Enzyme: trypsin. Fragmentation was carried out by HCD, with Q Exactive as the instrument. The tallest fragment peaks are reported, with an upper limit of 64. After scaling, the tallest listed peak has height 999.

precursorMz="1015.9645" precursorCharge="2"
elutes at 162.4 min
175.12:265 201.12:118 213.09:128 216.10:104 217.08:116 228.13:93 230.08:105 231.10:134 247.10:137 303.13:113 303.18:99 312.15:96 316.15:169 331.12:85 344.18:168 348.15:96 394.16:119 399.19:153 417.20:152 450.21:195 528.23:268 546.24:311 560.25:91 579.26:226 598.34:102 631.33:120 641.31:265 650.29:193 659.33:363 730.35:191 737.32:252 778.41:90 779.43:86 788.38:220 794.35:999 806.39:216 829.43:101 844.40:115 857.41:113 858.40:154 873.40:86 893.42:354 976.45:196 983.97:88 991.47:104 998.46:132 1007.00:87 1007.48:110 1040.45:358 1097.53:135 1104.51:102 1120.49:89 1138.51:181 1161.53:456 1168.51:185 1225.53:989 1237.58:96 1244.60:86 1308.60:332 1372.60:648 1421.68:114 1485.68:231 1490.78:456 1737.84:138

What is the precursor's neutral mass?
2029.914 Da; that is (m/z − 1.00728) times 2.

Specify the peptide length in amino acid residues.
Length: 18 residues.

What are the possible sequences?
#1 TDVTELFGQM[+15.9949]VGSAEM[+15.9949]QR | 99%

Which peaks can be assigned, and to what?
175.12 = y1, 303.18 = y2, 450.21 = y3, 579.26 = y4, 650.29 = y5, 737.32 = y6, 794.35 = y7, 893.42 = y8, 1040.45 = y9, 1168.51 = y10, 1225.53 = y11, 1372.60 = y12, 1485.68 = y13, 217.08 = b2, 316.15 = b3, 417.20 = b4, 546.24 = b5, 659.33 = b6, 806.39 = b7, 991.47 = b9, 1138.51 = b10, 1237.58 = b11, 730.35 = y7-64, 976.45 = y9-64, 1104.51 = y10-64, 1161.53 = y11-64, 1308.60 = y12-64, 1421.68 = y13-64, 399.19 = b4-18, 528.23 = b5-18, 641.31 = b6-18, 788.38 = b7-18, 1120.49 = b10-18, 631.33 = a6, 983.97 = prec-64^2, 201.12 = internal-VT, 213.09 = internal-TE-18, 216.10 = internal-GSA, 231.10 = internal-TE, 344.18 = internal-TEL

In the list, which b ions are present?
b2, b3, b4, b5, b6, b7, b9, b10 and b11.

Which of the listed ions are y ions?
y1, y2, y3, y4, y5, y6, y7, y8, y9, y10, y11, y12 and y13.

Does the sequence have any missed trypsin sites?
It has none.

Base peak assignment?
For m/z 794.35, the assignment is y7: the last 7 residues (GSAEMQR), charge 1+.